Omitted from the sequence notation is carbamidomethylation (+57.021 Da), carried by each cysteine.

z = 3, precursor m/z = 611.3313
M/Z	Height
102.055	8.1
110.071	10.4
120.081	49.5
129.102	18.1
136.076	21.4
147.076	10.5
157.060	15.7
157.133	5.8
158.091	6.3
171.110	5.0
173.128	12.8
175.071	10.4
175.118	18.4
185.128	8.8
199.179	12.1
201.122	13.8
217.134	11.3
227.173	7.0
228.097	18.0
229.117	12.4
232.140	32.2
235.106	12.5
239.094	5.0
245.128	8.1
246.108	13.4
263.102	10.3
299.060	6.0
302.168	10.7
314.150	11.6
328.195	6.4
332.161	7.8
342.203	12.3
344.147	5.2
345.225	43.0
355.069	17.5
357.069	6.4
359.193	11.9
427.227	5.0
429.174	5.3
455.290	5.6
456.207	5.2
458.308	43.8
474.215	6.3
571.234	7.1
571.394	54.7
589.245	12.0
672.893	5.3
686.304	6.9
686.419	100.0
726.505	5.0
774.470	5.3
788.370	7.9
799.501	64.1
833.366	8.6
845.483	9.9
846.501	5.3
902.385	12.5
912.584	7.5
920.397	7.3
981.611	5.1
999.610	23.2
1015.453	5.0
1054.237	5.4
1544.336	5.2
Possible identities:
1. SSALDDPFSILDLLLGR | very strong, 99%
Molecular formula: C82H134N20O27 | Calculated mass: 1830.9727 Da | Intensity explained: 80% | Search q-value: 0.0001 | Protein match: HCLS1-associated protein X-1 (Hax1, O35387) | Species: Mus musculus | Precursor neutral mass: 1830.972 Da
Fragment assignments: 175.118 y1, 232.140 y2, 345.225 y3, 458.308 y4, 571.394 y5, 686.419 y6, 799.501 y7, 912.584 y8, 999.610 y9, 175.071 b2, 246.108 b3, 359.193 b4, 474.215 b5, 589.245 b6, 686.304 b7, 833.366 b8, 920.397 b9, 158.091 y1-NH3, 328.195 y3-NH3, 981.611 y9-H2O, 157.060 b2-H2O, 228.097 b3-H2O, 456.207 b5-H2O, 571.234 b6-H2O, 902.385 b9-H2O, 147.076 a2, 157.133 int(AL-CO), 173.128 int(SI-CO), 185.128 int(AL), 199.179 int(IL-CO), 201.122 int(SI), 217.134 int(PF-CO), 227.173 int(IL), 229.117 int(LD), 235.106 int(FS), 245.128 int(PF), 314.150 int(PFS-H2O), 332.161 int(PFS), 342.203 int(ILD), 344.147 int(LDD), 120.081 immonium F

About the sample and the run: The sample analysed here came from Mus musculus. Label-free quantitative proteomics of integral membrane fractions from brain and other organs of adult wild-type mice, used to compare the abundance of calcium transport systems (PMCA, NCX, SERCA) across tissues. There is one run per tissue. The sample: genotype: wild type; material: bladder; extract: integral membrane fraction (carbonate-extracted); time: adult. enzyme=trypsin.